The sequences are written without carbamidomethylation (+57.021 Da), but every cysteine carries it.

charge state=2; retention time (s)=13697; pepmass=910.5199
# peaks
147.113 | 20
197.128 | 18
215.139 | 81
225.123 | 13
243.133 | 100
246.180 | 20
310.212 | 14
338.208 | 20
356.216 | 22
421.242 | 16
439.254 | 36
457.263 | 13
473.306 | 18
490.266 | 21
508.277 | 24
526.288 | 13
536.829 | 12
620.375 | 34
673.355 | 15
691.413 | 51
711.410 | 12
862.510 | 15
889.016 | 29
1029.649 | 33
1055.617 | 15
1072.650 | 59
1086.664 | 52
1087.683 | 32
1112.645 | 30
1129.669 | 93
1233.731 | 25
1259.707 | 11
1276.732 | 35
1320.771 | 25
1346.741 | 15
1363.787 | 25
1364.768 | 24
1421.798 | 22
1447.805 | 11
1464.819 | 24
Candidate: ELLTSFGPLK[Carbamyl]AFNLVK 0.99
Modified residues: carbamylation on K10
Molecular formula: C86H138N20O23
Calculated mass: 1819.0244 Da
Mass error: +0.5 ppm
Intensity explained: 68%
From protein: Splicing factor U2AF 65 kDa subunit (U2AF2, P26368)
Location: 277-292
Organism: Homo sapiens
Precursor neutral mass: 1819.025 Da
Explained peaks: 147.113 y1 +K | 246.180 y2 +V | 473.306 y4 +NL | 620.375 y5 +F | 691.413 y6 +A | 862.510 y7 +K[Carbamyl] | 1072.650 y9 +PL | 536.829 y9^2 | 1129.669 y10 +G | 1276.732 y11 +F | 1464.819 y13 +TS | 243.133 b2 +EL | 356.216 b3 +L | 457.263 b4 +T | 1055.617 y9-17 | 1112.645 y10-17 | 1259.707 y11-17 | 1346.741 y12-17 | 1447.805 y13-17 | 225.123 b2-18 | 338.208 b3-18 | 439.254 b4-18 | 526.288 b5-18 | 673.355 b6-18 | 215.139 a2

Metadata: The sample was taken from Homo sapiens. The sample: strain: LoVo. The peptides come from proteins digested with trypsin. Method used for fragmentation: HCD.